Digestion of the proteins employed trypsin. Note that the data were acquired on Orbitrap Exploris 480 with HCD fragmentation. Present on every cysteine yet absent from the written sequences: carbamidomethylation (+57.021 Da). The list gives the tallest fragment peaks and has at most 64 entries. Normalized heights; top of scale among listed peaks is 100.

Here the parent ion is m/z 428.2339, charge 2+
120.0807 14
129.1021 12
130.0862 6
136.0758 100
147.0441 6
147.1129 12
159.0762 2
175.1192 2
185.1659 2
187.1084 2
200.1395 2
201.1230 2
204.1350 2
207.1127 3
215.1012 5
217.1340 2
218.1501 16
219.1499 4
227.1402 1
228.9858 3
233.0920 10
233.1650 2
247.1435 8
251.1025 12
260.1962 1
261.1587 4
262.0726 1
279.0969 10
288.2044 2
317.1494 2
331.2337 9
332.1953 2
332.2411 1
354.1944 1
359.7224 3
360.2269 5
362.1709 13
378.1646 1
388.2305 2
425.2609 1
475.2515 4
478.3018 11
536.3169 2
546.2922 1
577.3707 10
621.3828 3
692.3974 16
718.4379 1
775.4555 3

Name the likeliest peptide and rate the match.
{"YDVFLAK": "99%"}

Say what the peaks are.
120.0807,immonium F
129.1021,y1-H2O
130.0862,y1-NH3
136.0758,immonium Y
147.1129,y1
187.1084,internal DV-CO
200.1395,y2-H2O
201.1230,y2-NH3
215.1012,internal DV
218.1501,y2
219.1499,internal VF-CO
233.1650,internal FL-CO
247.1435,internal VF
251.1025,a2
261.1587,internal FL
279.0969,b2
331.2337,y3
332.1953,internal FLA
360.2269,internal VFL
362.1709,internal DVF
378.1646,b3
475.2515,internal DVFL
478.3018,y4
577.3707,y5
692.3974,y6

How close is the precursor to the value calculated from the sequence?
m/z (calc) = 428.2342; error = -0.7 ppm.

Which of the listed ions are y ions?
y1, y2, y3, y4, y5 and y6.

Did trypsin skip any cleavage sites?
None were missed.